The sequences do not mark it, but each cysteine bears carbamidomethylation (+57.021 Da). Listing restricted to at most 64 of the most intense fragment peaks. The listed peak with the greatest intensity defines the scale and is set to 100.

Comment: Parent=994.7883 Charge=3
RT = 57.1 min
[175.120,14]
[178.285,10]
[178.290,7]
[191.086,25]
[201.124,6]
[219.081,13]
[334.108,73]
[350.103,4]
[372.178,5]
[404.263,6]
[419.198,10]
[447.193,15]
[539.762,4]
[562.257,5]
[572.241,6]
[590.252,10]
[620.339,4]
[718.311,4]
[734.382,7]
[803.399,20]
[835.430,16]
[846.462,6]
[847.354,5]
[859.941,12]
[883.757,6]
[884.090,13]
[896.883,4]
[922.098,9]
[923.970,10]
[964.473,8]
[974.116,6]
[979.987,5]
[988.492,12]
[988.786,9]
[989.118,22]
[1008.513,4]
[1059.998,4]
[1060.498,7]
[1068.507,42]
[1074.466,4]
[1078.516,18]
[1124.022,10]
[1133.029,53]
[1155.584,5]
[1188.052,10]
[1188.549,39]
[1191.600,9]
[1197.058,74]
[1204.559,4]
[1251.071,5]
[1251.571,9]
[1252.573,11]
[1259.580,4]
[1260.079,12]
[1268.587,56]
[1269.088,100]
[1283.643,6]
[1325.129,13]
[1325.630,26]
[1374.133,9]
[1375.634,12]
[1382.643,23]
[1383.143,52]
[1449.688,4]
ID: SMDLE[+14.0157]QECEQLREELNETNSETKR, probable
Modifications: methylation on E5
Monoisotopic mass: 2981.3342 Da
Explained intensity: 90%
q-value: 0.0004
Taxon: Escherichia coli
Residues the ladder does not order: S1-M2, S20-E21, T22-K23
Peak labels: 175.120 [y1]; 191.086 [a2]; 219.081 [b2]; 334.108 [b3]; 372.178 [int(DLE[+14.0157])]; 404.263 [y3]; 419.198 [a4]; 447.193 [b4]; 539.762 [y9²⁺]; 562.257 [a5]; 572.241 [b5-H2O]; 590.252 [b5]; 620.339 [y5]; 718.311 [b6]; 734.382 [y6]; 803.399 [y13²⁺]; 835.430 [y7]; 847.354 [b7]; 859.941 [y14²⁺]; 883.757 [y21³⁺]; 884.090 [y21³⁺ isotope]; 922.098 [y22³⁺]; 923.970 [y15²⁺]; 964.473 [y8]; 979.987 [y16-NH3²⁺]; 988.492 [y16²⁺]; 988.786 [precursor-H2O³⁺]; 989.118 [precursor-NH3³⁺]; 1059.998 [y17-NH3²⁺]; 1060.498 [y9-H2O]; 1068.507 [y17²⁺]; 1074.466 [b17²⁺]; 1078.516 [y9]; 1124.022 [y18-H2O²⁺]; 1133.029 [y18²⁺]; 1188.052 [y19-H2O²⁺]; 1188.549 [y19-NH3²⁺]; 1191.600 [y10]; 1197.058 [y19²⁺]; 1259.580 [y20-H2O²⁺]; 1260.079 [y20-NH3²⁺]; 1268.587 [y20²⁺]; 1269.088 [y20²⁺ isotope]; 1325.129 [y21²⁺]; 1325.630 [y21²⁺ isotope]; 1374.133 [y22-NH3²⁺]; 1382.643 [y22²⁺]; 1383.143 [y22²⁺ isotope]; 1449.688 [y12]

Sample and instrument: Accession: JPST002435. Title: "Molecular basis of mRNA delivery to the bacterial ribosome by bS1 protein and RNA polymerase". Origin (species): Escherichia coli. The sample: fraction: peptide SEC fraction 8. The protease here was trypsin. Mass spectrometer: Orbitrap Fusion Lumos. Fragmentation method: HCD.